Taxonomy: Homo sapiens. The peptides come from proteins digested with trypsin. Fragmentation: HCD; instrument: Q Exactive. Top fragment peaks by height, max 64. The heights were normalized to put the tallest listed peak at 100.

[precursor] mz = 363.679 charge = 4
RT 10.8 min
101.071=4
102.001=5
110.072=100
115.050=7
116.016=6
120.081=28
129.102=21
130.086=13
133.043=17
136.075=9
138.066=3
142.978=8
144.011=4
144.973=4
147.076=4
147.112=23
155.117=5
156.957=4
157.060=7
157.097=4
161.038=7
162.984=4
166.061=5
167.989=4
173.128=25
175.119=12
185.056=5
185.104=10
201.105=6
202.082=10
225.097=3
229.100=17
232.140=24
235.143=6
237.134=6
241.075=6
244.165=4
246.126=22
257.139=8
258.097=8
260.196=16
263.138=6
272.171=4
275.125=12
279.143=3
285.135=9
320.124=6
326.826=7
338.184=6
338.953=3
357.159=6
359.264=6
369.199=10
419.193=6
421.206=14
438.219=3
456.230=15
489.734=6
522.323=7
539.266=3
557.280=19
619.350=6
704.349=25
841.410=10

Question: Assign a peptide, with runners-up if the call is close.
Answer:
1) C[Carbamidomethyl]LTVHHFTSHGR (0.99)

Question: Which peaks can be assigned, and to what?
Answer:
ion	m/z
y1	175.119
y2	232.140
y3	369.199
y3(2+)	185.104
y4	456.230
y5	557.280
y5(2+)	279.143
y6	704.349
y7	841.410
y7(2+)	421.206
y8(2+)	489.734
y8(3+)	326.826
y9(2+)	539.266
y4-H2O	438.219
b3-H2O	357.159
a1	133.043
a2	246.126
SH internal	225.097
VH internal	237.134
HF-CO internal	257.139
HH internal	275.125
HF internal	285.135
TVH internal	338.184
H immonium	110.072
F immonium	120.081

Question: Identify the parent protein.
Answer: Ly6/PLAUR domain-containing protein 6B (LYPD6B, Q8NI32), residues 90 to 101.

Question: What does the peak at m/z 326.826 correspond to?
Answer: That's y8(3+) at m/z 326.826, in other words the last 8 residues (HHFTSHGR), charge 3+.